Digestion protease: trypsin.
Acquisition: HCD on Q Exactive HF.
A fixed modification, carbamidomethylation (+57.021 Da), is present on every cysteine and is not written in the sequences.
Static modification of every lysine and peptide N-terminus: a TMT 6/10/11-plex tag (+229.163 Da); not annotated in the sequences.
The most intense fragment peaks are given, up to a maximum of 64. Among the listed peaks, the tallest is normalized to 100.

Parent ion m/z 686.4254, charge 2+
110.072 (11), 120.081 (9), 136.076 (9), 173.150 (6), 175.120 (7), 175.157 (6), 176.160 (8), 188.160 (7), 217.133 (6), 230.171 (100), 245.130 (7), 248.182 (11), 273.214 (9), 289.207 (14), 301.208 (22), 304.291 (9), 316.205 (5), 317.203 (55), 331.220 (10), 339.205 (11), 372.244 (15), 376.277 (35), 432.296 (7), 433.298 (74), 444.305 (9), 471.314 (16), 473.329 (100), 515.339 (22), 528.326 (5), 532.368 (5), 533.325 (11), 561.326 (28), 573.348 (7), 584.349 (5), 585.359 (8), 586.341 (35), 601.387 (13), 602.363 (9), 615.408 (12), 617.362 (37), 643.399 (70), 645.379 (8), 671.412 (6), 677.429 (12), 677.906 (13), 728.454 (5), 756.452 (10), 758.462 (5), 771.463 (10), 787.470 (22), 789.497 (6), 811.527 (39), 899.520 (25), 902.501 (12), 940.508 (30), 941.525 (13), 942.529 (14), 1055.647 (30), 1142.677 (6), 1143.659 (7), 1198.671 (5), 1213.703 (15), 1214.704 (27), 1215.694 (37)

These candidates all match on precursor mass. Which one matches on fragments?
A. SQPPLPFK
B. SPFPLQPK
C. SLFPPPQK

Result: B, SPFPLQPK. Counting the matched b and y ions gives 4 for A, 10 for B and 6 for C.

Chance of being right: 0.90
Fragment assignments: Imm-F = 120.081 | whole tag = 230.171 | a1 = 289.207 | b1 = 317.203 | internal-PLQ = 339.205 | y1 = 376.277 | y2 = 473.329 | y7^2 = 528.326 | a3 = 533.325 | b3 = 561.326 | y3 = 601.387 | p-NH3^2 = 677.906 | b5 = 771.463 | y5 = 811.527 | b6 = 899.520 | y7 = 1055.647